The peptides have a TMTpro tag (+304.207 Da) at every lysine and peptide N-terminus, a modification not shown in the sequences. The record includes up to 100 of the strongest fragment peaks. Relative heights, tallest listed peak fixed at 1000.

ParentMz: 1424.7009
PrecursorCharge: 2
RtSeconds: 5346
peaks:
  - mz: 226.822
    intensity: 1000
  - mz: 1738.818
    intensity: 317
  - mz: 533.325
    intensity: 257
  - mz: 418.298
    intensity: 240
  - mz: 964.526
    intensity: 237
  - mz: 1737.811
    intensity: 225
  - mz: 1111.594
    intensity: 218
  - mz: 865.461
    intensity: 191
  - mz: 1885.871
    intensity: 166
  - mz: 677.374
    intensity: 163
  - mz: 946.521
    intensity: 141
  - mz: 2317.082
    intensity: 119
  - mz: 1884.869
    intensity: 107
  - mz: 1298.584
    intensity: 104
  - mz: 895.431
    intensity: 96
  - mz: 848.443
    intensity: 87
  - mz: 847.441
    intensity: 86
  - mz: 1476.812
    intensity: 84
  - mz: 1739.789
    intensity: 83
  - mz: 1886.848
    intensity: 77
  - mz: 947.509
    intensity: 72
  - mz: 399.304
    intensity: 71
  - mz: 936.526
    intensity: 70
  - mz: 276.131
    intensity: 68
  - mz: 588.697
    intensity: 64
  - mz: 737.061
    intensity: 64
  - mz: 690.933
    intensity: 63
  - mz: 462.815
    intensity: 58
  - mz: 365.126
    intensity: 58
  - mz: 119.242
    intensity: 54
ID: IDGSSTVFPITEAMAEEFQTSQR
Estimated confidence: fairly high
Calculated mass: 2847.3921 Da
Explained intensity: 56%
Protein match: Phosphate-binding protein (pstS, Q6MMH3)
Position in protein: 27-49
Order taken from the database: G3-S4, S5-T6, P9-E16, E17-R23
Marked peaks: 1738.818 is y15 isotope, 533.325 is b2, 418.298 is b1, 964.526 is b7, 1737.811 is y15, 1111.594 is b8, 865.461 is b6, 1885.871 is y16 isotope, 677.374 is b4, 946.521 is b7-H2O, 1884.869 is y16, 895.431 is y7, 848.443 is b6-H2O isotope, 847.441 is b6-H2O, 936.526 is a7

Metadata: Sample organism: Bdellovibrio bacteriovorus HD100. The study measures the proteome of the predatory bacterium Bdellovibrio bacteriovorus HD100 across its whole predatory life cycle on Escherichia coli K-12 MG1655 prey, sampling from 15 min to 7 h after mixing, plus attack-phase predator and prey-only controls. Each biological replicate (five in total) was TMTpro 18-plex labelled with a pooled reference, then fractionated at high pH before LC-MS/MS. Recorded for this sample: strain: HD100 and K-12 MG1655; material: cell pellet; genotype: wild type; medium: Ca/HEPES buffer. Digestion of the proteins employed trypsin. Note that the instrument was Orbitrap Fusion Lumos.